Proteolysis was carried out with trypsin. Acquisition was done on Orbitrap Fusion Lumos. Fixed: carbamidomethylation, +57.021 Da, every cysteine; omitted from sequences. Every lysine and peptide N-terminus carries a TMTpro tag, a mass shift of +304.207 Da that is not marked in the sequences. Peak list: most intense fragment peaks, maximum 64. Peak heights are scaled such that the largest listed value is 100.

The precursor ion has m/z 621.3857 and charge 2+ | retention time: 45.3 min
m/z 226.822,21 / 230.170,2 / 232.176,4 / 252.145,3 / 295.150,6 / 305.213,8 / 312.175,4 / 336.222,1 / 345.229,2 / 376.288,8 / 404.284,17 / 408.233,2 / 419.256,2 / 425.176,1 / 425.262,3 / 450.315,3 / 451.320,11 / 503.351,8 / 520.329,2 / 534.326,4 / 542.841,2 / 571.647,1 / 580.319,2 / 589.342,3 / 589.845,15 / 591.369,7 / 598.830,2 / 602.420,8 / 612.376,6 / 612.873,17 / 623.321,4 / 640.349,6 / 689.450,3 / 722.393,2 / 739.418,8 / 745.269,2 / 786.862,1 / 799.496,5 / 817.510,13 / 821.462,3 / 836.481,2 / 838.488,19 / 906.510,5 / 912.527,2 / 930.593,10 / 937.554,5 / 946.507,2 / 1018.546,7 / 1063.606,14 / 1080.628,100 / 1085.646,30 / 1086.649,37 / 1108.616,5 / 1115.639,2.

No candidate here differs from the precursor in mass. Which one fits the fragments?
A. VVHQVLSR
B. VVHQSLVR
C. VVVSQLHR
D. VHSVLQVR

The answer is C. The number of matched b and y ions is 5 for A, 5 for B, 12 for C and 3 for D.

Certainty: 0.99
Marked peaks: y7 (838.488); precursor-NH3²⁺ (612.873); b1 (404.284); b5 (817.510); b6 (930.593); a1 (376.288); b2 (503.351); b3 (602.420); cleaved tag (305.213); y6 (739.418); precursor-H2O²⁺ (612.376); y2-NH3 (295.150); y5 (640.349); b5-H2O (799.496); y5-NH3 (623.321); b7²⁺ (534.326); y2 (312.175); b4 (689.450); y3 (425.262); y7-NH3 (821.462); y3-NH3 (408.233); y6-NH3 (722.393)